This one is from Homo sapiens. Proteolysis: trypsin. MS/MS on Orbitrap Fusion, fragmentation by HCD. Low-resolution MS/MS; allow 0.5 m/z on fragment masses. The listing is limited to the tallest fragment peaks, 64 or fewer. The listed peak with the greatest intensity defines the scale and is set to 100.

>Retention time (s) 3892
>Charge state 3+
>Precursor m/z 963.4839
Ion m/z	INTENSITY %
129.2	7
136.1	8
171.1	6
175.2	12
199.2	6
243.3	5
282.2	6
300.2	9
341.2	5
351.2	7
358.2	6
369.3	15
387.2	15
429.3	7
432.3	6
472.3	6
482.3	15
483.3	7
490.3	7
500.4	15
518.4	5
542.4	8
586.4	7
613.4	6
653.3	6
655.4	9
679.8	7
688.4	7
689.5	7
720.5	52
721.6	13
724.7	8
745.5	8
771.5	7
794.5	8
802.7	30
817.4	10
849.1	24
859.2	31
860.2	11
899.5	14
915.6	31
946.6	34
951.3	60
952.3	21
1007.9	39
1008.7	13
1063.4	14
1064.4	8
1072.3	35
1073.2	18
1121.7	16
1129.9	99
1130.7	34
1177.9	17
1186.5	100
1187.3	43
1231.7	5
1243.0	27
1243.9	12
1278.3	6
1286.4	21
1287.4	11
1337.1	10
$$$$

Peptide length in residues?
Residues: 26.

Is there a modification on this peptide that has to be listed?
No, nothing to report.

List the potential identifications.
ESTSLLDELALINNGSDKGNQQEKER
Probability correct: 99%
Other possibilities: n/a

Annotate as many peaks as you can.
175.2 [y1 +R], 432.3 [y3 +KE], 689.5 [y5 +QE], 817.4 [y6 +Q], 1231.7 [y10], 688.4 [y12^2 +GS], 745.5 [y13^2 +N], 802.7 [y14^2 +N], 859.2 [y15^2 +I], 915.6 [y16^2 +L], 1007.9 [y18^2 +LA], 1072.3 [y19^2 +E], 1129.9 [y20^2 +D], 1186.5 [y21^2 +L], 1243.0 [y22^2 +L], 1286.4 [y23^2 +S], 1337.1 [y24^2 +T], 518.4 [b5], 199.2 [b2-18], 300.2 [b3-18], 387.2 [b4-18], 500.4 [b5-18], 613.4 [b6-18], 490.3 [a5], 951.3 [b18^2 or y17^2]

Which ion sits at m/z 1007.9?
m/z: 1007.9 | Ion: y18^2 | Description: the last 18 residues (LALINNGSDKGNQQEKER), charge 2+

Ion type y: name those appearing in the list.
y1, y3, y5, y6, y10, y12, y13, y14, y15, y16, y18, y19, y20, y21, y22, y23 and y24.

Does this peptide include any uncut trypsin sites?
2, C-terminal to K18 and K24.